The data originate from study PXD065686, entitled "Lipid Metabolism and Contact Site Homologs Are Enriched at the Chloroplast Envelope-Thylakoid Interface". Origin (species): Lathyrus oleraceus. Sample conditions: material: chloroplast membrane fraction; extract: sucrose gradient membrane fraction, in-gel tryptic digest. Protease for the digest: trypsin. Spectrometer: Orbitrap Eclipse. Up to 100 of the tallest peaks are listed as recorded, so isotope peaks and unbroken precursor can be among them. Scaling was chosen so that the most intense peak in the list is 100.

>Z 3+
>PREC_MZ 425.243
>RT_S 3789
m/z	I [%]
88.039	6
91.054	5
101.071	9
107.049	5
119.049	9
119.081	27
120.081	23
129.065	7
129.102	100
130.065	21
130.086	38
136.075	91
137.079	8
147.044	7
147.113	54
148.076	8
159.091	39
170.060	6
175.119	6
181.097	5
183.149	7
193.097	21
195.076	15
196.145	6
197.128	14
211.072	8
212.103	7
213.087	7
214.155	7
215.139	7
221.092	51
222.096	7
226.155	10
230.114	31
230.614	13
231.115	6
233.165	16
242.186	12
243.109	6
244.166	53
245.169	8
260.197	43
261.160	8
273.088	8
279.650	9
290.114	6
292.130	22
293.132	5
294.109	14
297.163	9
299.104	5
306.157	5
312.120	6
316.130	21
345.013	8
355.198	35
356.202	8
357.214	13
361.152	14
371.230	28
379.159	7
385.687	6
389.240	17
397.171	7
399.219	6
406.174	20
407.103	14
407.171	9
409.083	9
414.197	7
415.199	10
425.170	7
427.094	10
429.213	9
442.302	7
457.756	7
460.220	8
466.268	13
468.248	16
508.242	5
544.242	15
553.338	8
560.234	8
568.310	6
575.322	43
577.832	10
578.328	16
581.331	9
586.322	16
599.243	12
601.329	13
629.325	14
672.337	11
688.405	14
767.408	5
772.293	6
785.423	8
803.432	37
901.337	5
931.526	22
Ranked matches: {"TQIKDIWEIK": "secure, 99%"}
Mods: none
Explained intensity: 42%
Peak assignments: 129.102 = y1-H2O; 147.113 = y1; 260.197 = y2; 575.322 = y4; 159.091 = imm(W); 130.086 = y1-NH3; 803.432 = y6; 230.114 = b2; 371.230 = y3-H2O; 931.526 = y7; 389.240 = y3; 586.322 = b5; 578.328 = y9-NH3^2+; 544.242 = int. DIWE; 688.405 = y5; 466.268 = y7^2+; 357.214 = int. IKD; 242.186 = y2-H2O; 415.199 = int. DIW; 577.832 = y9-H2O^2+; 429.213 = int. IWE; 279.650 = y4-NH3^2+; 101.071 = imm(Q); 785.423 = y6-H2O; 213.087 = b2-NH3; 212.103 = b2-H2O; 457.756 = y7-NH3^2+; 568.310 = b5-H2O; 88.039 = imm(D); 231.115 = b2 isotope